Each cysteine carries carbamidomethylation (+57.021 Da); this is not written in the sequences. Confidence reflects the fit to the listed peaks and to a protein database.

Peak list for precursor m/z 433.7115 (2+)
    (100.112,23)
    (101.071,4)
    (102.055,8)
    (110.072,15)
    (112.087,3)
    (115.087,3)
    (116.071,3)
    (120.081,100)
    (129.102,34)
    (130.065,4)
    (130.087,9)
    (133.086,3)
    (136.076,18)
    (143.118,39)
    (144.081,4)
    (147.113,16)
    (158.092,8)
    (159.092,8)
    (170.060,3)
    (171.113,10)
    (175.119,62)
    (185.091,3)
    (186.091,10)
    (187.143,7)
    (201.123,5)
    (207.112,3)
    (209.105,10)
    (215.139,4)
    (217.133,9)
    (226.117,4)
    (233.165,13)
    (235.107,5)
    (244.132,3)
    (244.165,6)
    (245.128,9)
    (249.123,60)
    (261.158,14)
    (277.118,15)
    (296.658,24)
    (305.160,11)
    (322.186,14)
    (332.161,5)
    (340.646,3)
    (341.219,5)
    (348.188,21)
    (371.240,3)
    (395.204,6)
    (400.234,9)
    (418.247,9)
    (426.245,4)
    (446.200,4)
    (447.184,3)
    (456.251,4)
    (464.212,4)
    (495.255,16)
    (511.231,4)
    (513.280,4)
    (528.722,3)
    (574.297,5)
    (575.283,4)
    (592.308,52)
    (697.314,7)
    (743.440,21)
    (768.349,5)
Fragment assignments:
ion	m/z
y(1) +R	175.119
y(3) +YG	395.204
b(2) +VA	171.113
y(1)-NH3	158.092
a(2)	143.118
imm R-NH3	112.087
imm Y	136.076
imm W	159.092
Assignment: VAWDYGR [likely]
Neutral mass: 865.408 Da

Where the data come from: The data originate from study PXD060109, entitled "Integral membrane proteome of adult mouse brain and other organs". The sample originates from Mus musculus. Conditions of this sample: genotype: wild type; material: lung; extract: integral membrane fraction (carbonate-extracted); time: adult. Proteins were digested with trypsin.